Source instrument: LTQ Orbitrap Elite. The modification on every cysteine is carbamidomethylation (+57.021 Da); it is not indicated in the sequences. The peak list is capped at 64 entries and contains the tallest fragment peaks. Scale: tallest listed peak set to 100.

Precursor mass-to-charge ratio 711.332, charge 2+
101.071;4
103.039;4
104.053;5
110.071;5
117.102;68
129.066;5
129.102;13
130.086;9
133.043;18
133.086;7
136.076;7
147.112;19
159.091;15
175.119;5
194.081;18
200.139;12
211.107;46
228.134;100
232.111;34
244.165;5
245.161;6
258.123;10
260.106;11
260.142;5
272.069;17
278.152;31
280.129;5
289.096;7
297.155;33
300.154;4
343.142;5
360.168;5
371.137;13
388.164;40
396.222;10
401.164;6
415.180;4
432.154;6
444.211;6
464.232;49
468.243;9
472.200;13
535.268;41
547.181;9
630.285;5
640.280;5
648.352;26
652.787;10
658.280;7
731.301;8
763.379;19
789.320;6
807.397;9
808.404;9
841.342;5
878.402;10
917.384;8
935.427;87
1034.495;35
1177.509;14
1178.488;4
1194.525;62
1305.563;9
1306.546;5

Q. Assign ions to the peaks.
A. 147.112: y1, 278.152: y2, 464.232: y3, 535.268: y4, 648.352: y5, 763.379: y6, 878.402: y7, 935.427: y8, 1034.495: y9, 1194.525: y10, 228.134: b2, 388.164: b3, 129.102: y1-H2O, 130.086: y1-NH3, 260.142: y2-H2O, 1177.509: y10-NH3, 1305.563: y11-NH3, 652.787: y11-H2O++, 211.107: b2-NH3, 371.137: b3-NH3, 200.139: a2, 360.168: a3, 232.111: internal CV-CO, 258.123: internal AW, 260.106: internal CV, 289.096: internal QC, 300.154: internal DIA, 401.164: internal GDDI, 415.180: internal DDIA, 432.154: internal CVGD, 101.071: immonium Q, 104.053: immonium M, 133.043: immonium C(cam), 159.091: immonium W, 1306.546: y11-NH3 isotope

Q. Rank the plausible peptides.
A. VQCVGDDIAWMK
Certainty: 99%

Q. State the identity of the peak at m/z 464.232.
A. The peak at m/z 464.232 is assigned to y3, which represents the last 3 residues (WMK), charge 1+.

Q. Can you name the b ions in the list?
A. b2 and b3.